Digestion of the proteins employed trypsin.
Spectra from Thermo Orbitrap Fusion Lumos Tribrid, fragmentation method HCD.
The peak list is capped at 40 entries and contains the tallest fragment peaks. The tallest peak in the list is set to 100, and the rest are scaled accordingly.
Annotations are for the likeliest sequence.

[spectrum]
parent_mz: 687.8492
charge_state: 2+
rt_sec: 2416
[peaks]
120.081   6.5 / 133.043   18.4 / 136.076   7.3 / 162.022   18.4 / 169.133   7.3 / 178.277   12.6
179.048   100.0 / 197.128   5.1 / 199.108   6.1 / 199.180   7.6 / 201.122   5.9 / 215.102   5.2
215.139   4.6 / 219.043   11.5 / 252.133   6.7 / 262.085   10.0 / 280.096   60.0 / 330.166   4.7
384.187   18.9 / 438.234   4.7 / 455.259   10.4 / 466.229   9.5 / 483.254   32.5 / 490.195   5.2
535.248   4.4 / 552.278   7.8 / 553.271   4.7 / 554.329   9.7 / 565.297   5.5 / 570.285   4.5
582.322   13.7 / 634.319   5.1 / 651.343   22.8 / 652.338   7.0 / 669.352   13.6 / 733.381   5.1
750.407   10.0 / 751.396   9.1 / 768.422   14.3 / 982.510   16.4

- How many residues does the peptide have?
  Residue count: 13.

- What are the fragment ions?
  179.048,y1+
280.096,y2+
197.128,b2+
483.254,b5+
582.322,b6+
669.352,b7+
768.422,b8+
982.510,b10+
262.085,y2-H2O+
490.195,y4-H2O+
466.229,b5-NH3+
565.297,b6-NH3+
651.343,b7-H2O+
652.338,b7-NH3+
750.407,b8-H2O+
751.396,b8-NH3+
169.133,a2+
455.259,a5+
554.329,a6+
199.108,int(PT)
215.102,int(VD)
215.139,int(LT)
330.166,int(DLT)
384.187,int(PTAN)
570.285,int(PTANVS)
133.043,immonium C(cam)

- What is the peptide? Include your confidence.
  VPTANVSVVDLTC(cam), secure, 99%

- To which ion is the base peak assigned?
  The ion y1+ gives the peak at m/z 179.048; it corresponds to the last residue (C), charge 1+.

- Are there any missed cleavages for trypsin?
  Missed cleavages: none.

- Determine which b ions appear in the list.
  b2, b5, b6, b7, b8 and b10.